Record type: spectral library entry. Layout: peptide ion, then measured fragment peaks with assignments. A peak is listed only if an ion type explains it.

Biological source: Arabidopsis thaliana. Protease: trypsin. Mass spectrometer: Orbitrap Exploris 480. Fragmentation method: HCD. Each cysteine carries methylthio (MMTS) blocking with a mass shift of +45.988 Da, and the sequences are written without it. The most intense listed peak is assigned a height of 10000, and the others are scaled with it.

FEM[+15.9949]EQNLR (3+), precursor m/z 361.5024
120.081; 10000 "Imm-F",
175.119; 451 "y1",
288.204; 390 "y2",
402.247; 372 "y3",
277.119; 186 "b2",
424.155; 179 "b3",
385.220; 124 "y3-NH3",
513.280; 115 "y4-NH3",
249.124; 113 "a2"
Posterior probability: 98%

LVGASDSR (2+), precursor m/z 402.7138
592.271; 10000 "y6",
185.166; 5918 "a2",
262.152; 3730 "y2",
691.339; 1833 "y7",
175.120; 1016 "y1",
213.161; 988 "b2",
575.244; 515 "y6-NH3"
Posterior probability: 95%